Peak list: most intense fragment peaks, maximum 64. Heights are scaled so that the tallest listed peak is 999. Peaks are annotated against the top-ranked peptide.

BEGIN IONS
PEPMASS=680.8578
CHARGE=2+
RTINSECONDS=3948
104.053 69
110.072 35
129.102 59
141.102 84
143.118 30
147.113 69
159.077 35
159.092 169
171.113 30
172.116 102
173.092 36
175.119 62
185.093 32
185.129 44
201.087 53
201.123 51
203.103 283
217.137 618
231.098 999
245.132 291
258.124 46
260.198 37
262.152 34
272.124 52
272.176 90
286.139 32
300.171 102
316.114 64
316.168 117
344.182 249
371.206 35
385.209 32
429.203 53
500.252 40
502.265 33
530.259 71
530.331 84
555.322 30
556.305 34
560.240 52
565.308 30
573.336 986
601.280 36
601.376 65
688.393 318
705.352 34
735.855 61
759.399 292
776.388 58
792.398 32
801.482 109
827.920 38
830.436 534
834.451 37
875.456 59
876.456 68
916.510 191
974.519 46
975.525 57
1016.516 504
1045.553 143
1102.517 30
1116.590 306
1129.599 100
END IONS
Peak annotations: 147.113 y1; 260.198 y2; 530.331 y6; 688.393 y8; 801.482 y9; 916.510 y10; 1045.553 y11; 1116.590 y12; 245.132 b2; 316.168 b3; 560.240 b5; 129.102 y1-H2O; 217.137 a2; 316.114 internal AED; 104.053 immonium M
Suggested sequence: MLAEDISAGGGVLK (very strong, 99%)
Mass error: -4.2 ppm | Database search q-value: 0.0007 | Protein: Class I poly(R)-hydroxyalkanoic acid synthase (phaC, A0ABX6EGK6) | Protein positions: 281-294 | Observed mass: 1359.701 Da

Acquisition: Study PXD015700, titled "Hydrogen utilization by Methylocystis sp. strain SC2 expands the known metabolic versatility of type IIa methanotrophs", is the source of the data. Biological source: Methylocystis hydrogenophila. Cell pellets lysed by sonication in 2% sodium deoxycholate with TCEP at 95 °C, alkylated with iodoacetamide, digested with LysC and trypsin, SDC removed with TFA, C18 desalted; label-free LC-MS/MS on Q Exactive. Conditions of this sample: strain: SC2; material: cells. Enzyme used for proteolysis: trypsin. Instrument | Q Exactive.